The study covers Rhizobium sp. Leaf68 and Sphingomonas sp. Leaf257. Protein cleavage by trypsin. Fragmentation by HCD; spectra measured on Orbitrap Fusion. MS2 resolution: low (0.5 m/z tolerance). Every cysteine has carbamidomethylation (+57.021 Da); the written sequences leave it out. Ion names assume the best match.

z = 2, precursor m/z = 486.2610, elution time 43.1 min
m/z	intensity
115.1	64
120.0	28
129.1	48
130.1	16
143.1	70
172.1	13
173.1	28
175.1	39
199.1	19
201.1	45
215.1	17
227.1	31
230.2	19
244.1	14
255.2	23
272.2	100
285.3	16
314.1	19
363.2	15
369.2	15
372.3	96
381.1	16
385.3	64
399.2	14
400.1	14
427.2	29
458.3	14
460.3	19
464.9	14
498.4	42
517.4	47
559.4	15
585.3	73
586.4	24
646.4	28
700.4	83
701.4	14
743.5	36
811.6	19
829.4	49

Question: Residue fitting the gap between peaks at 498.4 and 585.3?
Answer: The residue matching the gap of 86.9 is serine (S), residue mass 87.0.

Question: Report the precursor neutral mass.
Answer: 970.507 Da, where the mass equals 2 times (m/z − 1.00728).

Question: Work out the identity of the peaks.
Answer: 175.1 y1 +R | 272.2 y2 +P | 385.3 y3 +L | 498.4 y4 +L | 585.3 y5 +S | 700.4 y6 +D | 829.4 y7 +E | 143.1 b2 +AA | 369.2 b4-H2O | 115.1 a2 | 244.1 a3 | 255.2 y2-NH3 or b3-NH3 | 586.4 y5 13C | 701.4 y6 13C

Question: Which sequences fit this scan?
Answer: AAEDSLLPR, probability 99%